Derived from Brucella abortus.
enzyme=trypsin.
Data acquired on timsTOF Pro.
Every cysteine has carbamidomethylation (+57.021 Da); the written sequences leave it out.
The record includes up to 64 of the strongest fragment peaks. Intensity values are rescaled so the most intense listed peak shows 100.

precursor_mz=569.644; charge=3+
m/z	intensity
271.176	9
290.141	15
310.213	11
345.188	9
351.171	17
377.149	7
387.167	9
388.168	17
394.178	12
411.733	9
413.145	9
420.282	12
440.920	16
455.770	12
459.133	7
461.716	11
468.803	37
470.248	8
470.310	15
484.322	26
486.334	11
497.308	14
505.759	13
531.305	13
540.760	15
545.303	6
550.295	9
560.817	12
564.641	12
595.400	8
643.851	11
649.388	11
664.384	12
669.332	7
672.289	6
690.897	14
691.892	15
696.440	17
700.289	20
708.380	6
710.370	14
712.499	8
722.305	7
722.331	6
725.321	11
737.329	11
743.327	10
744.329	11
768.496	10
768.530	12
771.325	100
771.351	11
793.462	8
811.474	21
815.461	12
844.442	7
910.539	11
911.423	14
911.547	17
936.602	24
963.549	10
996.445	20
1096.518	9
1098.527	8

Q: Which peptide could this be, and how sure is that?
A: DRDPSEAPAGVKPVIR
Reliability: 99%

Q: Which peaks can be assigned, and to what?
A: 484.322 (y4), 768.496 (y7), 420.282 (y8++), 936.602 (y9), 468.803 (y9++), 531.305 (y15+++), 387.167 (b3), 700.289 (b6), 771.325 (b7), 996.445 (b10), 710.370 (b14++), 271.176 (y2-NH3), 595.400 (y5-NH3), 310.213 (internal-PVI)